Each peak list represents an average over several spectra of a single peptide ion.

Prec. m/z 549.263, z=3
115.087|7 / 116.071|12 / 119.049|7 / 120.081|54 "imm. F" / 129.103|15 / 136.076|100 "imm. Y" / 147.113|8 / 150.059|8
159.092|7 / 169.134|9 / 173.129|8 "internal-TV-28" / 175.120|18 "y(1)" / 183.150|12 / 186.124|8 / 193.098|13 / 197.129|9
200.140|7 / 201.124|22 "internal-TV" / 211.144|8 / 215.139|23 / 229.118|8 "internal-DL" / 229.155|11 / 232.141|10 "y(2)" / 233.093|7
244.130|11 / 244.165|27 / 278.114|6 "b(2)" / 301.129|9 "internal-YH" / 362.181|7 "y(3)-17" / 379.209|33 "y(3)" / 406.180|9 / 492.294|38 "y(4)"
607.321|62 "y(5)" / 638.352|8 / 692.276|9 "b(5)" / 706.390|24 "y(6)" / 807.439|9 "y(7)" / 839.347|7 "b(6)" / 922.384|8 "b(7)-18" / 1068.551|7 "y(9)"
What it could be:
1. YNYHNFTVDLFGR (prob. 99%)
Modified residues: none
Elemental formula: C77H104N20O21
Theoretical neutral mass: 1644.7685 Da

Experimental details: The sample was prepared from Escherichia coli. These are HCD spectra.